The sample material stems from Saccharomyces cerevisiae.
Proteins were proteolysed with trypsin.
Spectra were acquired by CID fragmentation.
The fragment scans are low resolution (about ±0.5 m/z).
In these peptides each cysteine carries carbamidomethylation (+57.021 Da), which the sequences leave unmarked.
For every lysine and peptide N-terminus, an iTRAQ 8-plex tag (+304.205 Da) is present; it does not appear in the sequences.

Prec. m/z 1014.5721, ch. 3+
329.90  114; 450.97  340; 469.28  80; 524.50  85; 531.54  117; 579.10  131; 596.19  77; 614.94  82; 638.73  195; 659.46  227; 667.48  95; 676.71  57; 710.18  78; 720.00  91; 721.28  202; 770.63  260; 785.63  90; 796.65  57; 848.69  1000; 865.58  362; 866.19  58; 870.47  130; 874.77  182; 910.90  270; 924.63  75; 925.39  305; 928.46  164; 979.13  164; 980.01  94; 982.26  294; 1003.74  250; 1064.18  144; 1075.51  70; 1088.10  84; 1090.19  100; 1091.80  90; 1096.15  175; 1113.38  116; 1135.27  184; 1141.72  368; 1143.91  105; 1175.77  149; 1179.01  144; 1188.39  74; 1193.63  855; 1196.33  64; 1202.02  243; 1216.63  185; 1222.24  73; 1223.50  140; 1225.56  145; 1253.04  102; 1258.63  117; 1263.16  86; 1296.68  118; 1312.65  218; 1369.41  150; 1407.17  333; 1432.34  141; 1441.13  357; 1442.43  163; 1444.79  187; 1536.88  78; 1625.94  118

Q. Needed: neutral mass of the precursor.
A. Taking the proton mass 1.00728 off the m/z and then multiplying by 3 gives 3040.694 Da.

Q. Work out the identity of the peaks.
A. 450.97 is y1 +K | 667.48 is y3 +SE | 982.26 is y6 +DAE | 1193.63 is y8 +PN | 1625.94 is y9 +K | 870.47 is y10^2 +L | 979.13 is y12^2 +MS | 1141.72 is y15^2 +PID | 1312.65 is y18^2 +LQT | 659.46 is b3 +LLQ | 1216.63 is b8 | 925.39 is b11^2 +SLK | 1088.10 is b14^2 +PND | 1296.68 is b18^2 | 1179.01 is b16-18^2

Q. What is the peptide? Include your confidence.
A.
1) LLQTPIDMSLKPNDAESEK 99%